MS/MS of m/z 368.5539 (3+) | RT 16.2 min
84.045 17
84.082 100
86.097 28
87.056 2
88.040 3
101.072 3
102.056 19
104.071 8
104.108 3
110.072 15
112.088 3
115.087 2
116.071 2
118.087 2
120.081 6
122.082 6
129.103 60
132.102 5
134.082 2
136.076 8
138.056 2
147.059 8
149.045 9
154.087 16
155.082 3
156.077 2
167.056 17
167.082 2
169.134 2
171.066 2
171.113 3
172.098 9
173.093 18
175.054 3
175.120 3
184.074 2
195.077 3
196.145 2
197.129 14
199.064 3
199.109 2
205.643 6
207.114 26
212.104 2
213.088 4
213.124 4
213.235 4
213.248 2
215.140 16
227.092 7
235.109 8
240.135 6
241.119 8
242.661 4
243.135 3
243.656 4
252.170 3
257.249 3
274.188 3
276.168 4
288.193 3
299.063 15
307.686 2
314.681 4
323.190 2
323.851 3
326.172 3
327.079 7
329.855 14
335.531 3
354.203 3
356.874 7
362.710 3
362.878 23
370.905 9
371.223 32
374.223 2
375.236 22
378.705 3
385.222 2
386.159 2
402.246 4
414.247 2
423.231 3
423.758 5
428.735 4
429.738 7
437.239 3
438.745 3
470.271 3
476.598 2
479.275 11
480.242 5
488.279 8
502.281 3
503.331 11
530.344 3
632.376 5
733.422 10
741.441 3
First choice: KEITEKTRV
Estimated probability: 0.99
Other candidates: none
Modified residues: none
Molecular formula: C47H86N14O16
Calculated monoisotopic mass: 1102.6346 Da
Bonds covered: 8 of 8
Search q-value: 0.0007
From protein: SNW domain-containing protein 1 (SNW1, Q13573)
Observed mass: 1102.640 Da
Fragment matches: 118.087 y1, 274.188 y2, 375.236 y3, 503.331 y4, 252.170 y4^2, 632.376 y5, 733.422 y6, 423.758 y7^2, 488.279 y8^2, 243.656 y4-NH3^2, 307.686 y5-H2O^2, 479.275 y8-H2O^2, 240.135 b2-H2O, 241.119 b2-NH3, 354.203 b3-NH3, 362.878 precursor-NH3^3, 84.045 E-H2O immonium, 84.082 K-NH3 immonium, 86.097 L/I immonium, 102.056 E immonium, 112.088 R-NH3 immonium

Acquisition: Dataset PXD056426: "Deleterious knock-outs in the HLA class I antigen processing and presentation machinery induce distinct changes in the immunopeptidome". Organism: Homo sapiens. Experimental condition: strain: HAP1; material: cultured cells; extract: HLA class I immunopeptides (W6/32 immunoprecipitation). No protease digestion was performed before the peptides were measured. The spectra come from Q Exactive HF, and fragmentation was by HCD.